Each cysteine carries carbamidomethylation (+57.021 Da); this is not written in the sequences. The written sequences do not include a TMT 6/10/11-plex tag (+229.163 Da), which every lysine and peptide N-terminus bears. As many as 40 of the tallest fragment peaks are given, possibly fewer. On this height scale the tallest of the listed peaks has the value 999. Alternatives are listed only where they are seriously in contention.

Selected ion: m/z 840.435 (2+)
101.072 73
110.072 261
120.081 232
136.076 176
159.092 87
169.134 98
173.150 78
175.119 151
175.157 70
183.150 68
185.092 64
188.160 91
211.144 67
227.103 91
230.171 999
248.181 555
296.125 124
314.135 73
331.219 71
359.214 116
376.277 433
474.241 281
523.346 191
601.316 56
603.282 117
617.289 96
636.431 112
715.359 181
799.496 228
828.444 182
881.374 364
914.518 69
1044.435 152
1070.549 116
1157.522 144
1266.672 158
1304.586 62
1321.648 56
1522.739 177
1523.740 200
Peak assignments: 376.277 = y(1) +K; 523.346 = y(2) +F; 636.431 = y(3) +L; 799.496 = y(4) +Y; 914.518 = y(5) +D; 1321.648 = y(8) +DEY; 359.214 = b(1) +E; 474.241 = b(2) +D; 603.282 = b(3) +E; 881.374 = b(5) +YD; 1044.435 = b(6) +Y; 1157.522 = b(7) +L; 1304.586 = b(8) +F; 331.219 = a(1); 120.081 = immonium F; 136.076 = immonium Y; 230.171 = intact tag
Sequence: EDEYDYLFK - 99%
Modifications: only the fixed ones
Formula: C73[13C]8H116N12[15N]2O24
Bond coverage: 8 of 8
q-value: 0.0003
Source protein: small monomeric GTPase (rab11al, I3J1V8)
Protein positions: 5-13
Order not fixed by the main ion series: none

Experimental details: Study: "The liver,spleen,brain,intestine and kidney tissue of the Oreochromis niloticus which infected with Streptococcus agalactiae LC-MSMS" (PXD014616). This sample is of Oreochromis niloticus niloticus origin. Experimental condition: fraction: 5. Proteolysis was carried out with trypsin. Recorded with HCD fragmentation (instrument: Q Exactive).